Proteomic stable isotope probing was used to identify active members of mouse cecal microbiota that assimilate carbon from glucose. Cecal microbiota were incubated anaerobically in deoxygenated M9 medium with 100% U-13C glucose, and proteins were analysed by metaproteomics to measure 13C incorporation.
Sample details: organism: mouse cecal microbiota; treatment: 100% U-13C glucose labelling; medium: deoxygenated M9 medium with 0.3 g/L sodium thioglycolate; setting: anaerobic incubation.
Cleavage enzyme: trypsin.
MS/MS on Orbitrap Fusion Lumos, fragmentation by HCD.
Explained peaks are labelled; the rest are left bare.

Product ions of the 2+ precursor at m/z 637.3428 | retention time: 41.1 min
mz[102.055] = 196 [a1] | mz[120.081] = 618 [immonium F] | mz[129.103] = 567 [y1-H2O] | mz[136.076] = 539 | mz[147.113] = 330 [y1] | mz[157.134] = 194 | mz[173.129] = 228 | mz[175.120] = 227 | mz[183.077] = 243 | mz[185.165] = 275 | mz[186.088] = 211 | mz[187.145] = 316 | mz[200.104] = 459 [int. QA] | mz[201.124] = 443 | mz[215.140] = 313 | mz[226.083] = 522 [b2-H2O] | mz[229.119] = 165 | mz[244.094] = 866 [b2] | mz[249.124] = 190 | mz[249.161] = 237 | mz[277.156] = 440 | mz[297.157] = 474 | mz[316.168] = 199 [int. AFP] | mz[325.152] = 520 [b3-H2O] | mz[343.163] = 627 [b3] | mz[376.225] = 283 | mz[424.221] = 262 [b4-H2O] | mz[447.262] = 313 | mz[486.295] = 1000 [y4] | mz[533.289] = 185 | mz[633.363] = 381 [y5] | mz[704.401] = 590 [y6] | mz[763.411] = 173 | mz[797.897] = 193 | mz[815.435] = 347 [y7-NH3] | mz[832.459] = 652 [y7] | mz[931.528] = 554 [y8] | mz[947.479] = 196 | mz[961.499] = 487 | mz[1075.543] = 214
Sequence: ENVVQAFPIEK
Certainty: 99%
Mods: none; Chemical formula: C58H92N14O18; Calculated monoisotopic mass: 1272.6714 Da; Share of listed intensity explained: 57%; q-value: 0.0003